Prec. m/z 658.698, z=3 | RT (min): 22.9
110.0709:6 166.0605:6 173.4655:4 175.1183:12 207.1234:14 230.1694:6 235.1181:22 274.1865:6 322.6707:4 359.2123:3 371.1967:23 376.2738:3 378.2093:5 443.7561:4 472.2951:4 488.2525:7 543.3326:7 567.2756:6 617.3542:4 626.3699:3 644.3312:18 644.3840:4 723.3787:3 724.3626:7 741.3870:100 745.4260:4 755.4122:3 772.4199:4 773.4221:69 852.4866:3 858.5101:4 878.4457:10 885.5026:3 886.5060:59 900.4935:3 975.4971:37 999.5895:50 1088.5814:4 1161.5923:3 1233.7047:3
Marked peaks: 175.1183 (y1) | 644.3312 (y6) | 322.6707 (y6(2+)) | 741.3870 (y7) | 371.1967 (y7(2+)) | 878.4457 (y8) | 975.4971 (y9) | 488.2525 (y9(2+)) | 1088.5814 (y10) | 359.2123 (b1) | 472.2951 (b2) | 543.3326 (b3) | 644.3840 (b4) | 773.4221 (b5) | 886.5060 (b6) | 999.5895 (b7) | 1233.7047 (b9) | 617.3542 (b9(2+)) | 900.4935 (b15(2+)) | 723.3787 (y7-H2O) | 724.3626 (y7-NH3) | 626.3699 (b4-H2O) | 755.4122 (b5-H2O) | 745.4260 (a5) | 858.5101 (a6) | 207.1234 (internal-PH-CO) | 235.1181 (internal-PH) | 567.2756 (internal-PPTGVD) | 110.0709 (immonium H) | 230.1694 (cleaved tag)
Potential peptides:
#1 [TMT6plex]-ELATEILPHPPTGVDR	99%
Mods: a TMT 6/10/11-plex tag on the N-terminus; Elemental formula: C85[13C]4H145N22[15N]O27; Matched intensity: 92%; Bonds covered: 11 of 15; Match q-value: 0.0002; From protein: 2-oxoglutarate dehydrogenase, mitochondrial (CTHT_0001270, G0RZ09); Organism: Chaetomium thermophilum

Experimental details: Organism: Thermochaetoides thermophila. Conditions of this sample: strain: CGMCC 3.17990; material: mycelium; medium: CCM medium; time: 3 days growth; temperature: 30, 50 and 55 °C mixed in one TMT set; fraction: 14. Proteolytic enzyme: trypsin. Acquisition details: instrument Q Exactive Plus, fragmentation HCD.